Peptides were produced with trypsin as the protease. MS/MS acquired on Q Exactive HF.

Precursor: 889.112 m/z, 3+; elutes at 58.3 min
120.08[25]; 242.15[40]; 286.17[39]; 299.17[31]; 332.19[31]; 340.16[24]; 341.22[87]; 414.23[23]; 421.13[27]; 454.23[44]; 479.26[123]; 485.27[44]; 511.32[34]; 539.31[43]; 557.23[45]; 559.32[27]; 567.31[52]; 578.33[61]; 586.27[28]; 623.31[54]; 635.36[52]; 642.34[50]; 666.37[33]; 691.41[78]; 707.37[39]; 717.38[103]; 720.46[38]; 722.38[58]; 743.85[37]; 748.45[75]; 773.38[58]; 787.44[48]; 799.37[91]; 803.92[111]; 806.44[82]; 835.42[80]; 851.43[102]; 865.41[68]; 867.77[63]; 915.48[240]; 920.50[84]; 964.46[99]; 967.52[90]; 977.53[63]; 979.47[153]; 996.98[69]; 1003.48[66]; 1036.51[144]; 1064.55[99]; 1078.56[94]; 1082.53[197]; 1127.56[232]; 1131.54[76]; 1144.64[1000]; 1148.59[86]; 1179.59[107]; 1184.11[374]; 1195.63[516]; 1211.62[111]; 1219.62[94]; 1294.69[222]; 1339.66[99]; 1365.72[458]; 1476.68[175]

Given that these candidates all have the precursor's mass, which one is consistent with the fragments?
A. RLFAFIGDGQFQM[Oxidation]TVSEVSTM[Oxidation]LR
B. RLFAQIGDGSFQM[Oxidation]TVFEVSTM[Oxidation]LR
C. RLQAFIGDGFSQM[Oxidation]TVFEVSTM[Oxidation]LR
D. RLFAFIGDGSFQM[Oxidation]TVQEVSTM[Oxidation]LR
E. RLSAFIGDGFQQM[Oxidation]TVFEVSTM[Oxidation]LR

RLFAFIGDGSFQM[Oxidation]TVQEVSTM[Oxidation]LR, option D. Series b and y, matched ions: 7 for A, 3 for B, 3 for C, 14 for D and 4 for E.

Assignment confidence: very high, 99%
Annotation:
915.48  y8-CH4SO
979.47  y8
1211.62  b11
1179.59  y10
851.43  y7
1064.55  b10
1339.66  b12
1078.56  y9
799.37  y21+++
920.50  b8
835.42  b15-NH3++
748.45  b6
867.77  precursor-CH4SO+++
977.53  b9
722.38  y6
623.31  y5
635.36  b5
743.85  b13++
559.32  y5-CH4SO
120.08  immonium F
Probable co-eluting peptide: TALQAVIDHIQEELAK (2+, m/z 889.99): b4 414.23, b5 485.27, y6 717.38, y8 967.52, y10 1195.63, y11 1294.69, y12 1365.72